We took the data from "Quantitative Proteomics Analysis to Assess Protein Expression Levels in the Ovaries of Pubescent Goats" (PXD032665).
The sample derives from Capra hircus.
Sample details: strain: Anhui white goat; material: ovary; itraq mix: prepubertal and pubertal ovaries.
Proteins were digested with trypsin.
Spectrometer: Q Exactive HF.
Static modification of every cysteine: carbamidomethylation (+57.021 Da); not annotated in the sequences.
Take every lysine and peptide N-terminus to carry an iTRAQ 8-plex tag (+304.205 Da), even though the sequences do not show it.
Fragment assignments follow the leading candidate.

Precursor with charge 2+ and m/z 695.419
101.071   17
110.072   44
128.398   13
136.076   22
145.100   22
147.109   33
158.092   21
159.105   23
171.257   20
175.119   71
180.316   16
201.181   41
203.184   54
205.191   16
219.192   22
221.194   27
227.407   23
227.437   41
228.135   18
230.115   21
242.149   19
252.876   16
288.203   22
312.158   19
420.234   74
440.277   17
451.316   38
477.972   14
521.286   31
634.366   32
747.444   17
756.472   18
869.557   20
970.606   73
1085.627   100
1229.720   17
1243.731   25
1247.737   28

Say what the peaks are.
1085.627 (b7-NH3), 420.234 (b1), 970.606 (y8), 175.119 (y1), 634.366 (b3), 521.286 (b2), 288.203 (y2), 158.092 (y1-NH3), 869.557 (y7), 242.149 (int. LQ), 756.472 (y6), 228.135 (int. LN), 101.071 (imm. Q)

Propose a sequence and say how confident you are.
DTILQLNLR
Reliability: 0.99
Runners-up: n/a

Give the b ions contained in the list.
b1, b2 and b3.

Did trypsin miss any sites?
None were missed.